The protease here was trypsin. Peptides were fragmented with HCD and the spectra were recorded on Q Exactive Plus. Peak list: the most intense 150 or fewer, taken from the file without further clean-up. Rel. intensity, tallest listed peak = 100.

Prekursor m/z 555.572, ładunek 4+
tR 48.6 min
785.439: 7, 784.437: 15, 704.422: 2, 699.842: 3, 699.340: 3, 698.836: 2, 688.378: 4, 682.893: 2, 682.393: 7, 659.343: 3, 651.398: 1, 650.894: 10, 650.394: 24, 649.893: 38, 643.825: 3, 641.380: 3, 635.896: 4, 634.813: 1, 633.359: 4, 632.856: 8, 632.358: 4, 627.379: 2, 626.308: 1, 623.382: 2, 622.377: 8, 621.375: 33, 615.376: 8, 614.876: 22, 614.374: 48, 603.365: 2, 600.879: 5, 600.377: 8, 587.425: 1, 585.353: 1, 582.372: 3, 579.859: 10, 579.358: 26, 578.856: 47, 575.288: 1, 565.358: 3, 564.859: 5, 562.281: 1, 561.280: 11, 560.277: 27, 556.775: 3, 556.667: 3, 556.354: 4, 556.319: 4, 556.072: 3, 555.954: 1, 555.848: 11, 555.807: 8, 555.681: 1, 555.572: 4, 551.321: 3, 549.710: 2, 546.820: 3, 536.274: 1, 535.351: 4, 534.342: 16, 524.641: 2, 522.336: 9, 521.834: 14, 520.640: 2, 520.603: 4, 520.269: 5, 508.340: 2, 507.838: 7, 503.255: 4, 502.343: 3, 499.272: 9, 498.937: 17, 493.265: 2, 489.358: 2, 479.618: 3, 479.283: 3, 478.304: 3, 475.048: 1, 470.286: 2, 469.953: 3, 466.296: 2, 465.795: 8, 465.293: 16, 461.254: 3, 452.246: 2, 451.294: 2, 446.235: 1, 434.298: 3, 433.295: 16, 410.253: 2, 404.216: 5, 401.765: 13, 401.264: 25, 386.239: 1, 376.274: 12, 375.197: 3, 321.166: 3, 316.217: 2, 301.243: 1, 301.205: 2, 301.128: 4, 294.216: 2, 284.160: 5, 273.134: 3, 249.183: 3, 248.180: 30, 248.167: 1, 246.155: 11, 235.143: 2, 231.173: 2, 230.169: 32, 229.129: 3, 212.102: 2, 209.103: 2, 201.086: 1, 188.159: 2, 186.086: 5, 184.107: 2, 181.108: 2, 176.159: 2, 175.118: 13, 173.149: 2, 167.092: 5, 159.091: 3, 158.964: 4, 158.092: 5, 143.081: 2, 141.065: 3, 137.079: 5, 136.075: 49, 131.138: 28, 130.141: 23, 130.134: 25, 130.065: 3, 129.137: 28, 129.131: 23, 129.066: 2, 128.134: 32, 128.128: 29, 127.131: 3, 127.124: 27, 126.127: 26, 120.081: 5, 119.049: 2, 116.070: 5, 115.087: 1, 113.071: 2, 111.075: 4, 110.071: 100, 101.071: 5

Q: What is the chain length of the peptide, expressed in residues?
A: Length: 14 residues.

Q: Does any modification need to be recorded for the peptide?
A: Yes: a TMT 6/10/11-plex tag on the N-terminus, a TMT 6/10/11-plex tag on K1 and a TMT 6/10/11-plex tag on K14.

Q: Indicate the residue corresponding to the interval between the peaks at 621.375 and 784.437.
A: It works out to 163.062, which fits tyrosine (Y) (residue mass 163.063).

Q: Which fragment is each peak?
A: 376.274 is y1 +K[TMT6plex]; 433.295 is y2 +G; 534.342 is y3 +T; 621.375 is y4 +S; 784.437 is y5 +Y; 461.254 is y6^2+ +H; 587.425 is b1 +[TMT6plex]-K[TMT6plex]; 294.216 is b1^2+; 401.264 is b3^2+ +VD; 465.293 is b4^2+ +Q; 521.834 is b5^2+ +L; 578.856 is b6^2+ +N; 614.374 is b7^2+ +A; 649.893 is b8^2+ +A; 479.283 is b9^3+ +H; 603.365 is y4-H2O; 452.246 is y6-H2O^2+; 641.380 is b8-NH3^2+; 551.321 is precursor-NH3^4+; 555.572 is precursor^4+; 115.087 is AA-CO internal; 143.081 is AA internal; 158.092 is NA-CO internal; 181.108 is AH-CO internal; 186.086 is NA internal; 209.103 is AH internal; 273.134 is HY-CO internal; 301.128 is HY internal; 101.071 is imm. Q; 110.071 is imm. H; 136.075 is imm. Y; 230.169 is intact tag; 126.127 is reporter ion; 127.124 is reporter ion; 127.131 is reporter ion; 128.128 is reporter ion; 128.134 is reporter ion; 129.131 is reporter ion; 129.137 is reporter ion; 130.134 is reporter ion; 130.141 is reporter ion; 131.138 is reporter ion; 111.075 is imm. H M+1; 137.079 is imm. Y M+1; 231.173 is intact tag M+1; 401.765 is b3^2+ M+1; 434.298 is y2 M+1; 465.795 is b4^2+ M+1; 466.296 is b4^2+ M+2; 479.618 is b9^3+ M+1; 522.336 is b5^2+ M+1; 579.358 is b6^2+ M+1; 579.859 is b6^2+ M+2; 614.876 is b7^2+ M+1; 615.376 is b7^2+ M+2; 622.377 is y4 M+1; 623.382 is y4 M+2; 650.394 is b8^2+ M+1; 650.894 is b8^2+ M+2; 651.398 is b8^2+ M+3; 785.439 is y5 M+1

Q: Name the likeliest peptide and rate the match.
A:
1. [TMT6plex]-K[TMT6plex]VDQLNAAHYSTGK[TMT6plex] (confidence 99%)

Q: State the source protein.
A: RING-type E3 ubiquitin-protein ligase PPIL2 (Ppil2, Q9D787), residues 232 to 245.

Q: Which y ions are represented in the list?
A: y1, y2, y3, y4, y5 and y6.

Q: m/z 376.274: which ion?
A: That's y1 at m/z 376.274, in other words the last residue (K), charge 1+.

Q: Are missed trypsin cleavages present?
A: Number missed: 1, directly after K1.